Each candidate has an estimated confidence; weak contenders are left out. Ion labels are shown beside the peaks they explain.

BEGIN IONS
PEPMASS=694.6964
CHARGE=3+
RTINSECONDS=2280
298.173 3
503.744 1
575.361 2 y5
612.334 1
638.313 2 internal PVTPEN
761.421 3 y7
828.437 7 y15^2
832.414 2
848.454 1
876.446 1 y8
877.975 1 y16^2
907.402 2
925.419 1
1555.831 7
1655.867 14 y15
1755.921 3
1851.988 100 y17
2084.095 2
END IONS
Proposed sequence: TEPVTPENPLKDGELAIMK
Match confidence: 0.90
PTMs: none | Elemental formula: C91H152N22O31S | Calculated mass: 2081.0715 Da | Matched intensity: 85% | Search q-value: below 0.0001 | Observed mass: 2081.067 Da | Residues the ladder does not order: T1-E2, T5-K11, G13-E14, L15-K19

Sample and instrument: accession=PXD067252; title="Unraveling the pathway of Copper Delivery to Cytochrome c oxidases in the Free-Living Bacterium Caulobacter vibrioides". Sample from Caulobacter vibrioides NA1000. Sample conditions: strain: NA1000; material: whole cells. Cleaved with trypsin. The data come from timsTOF Pro.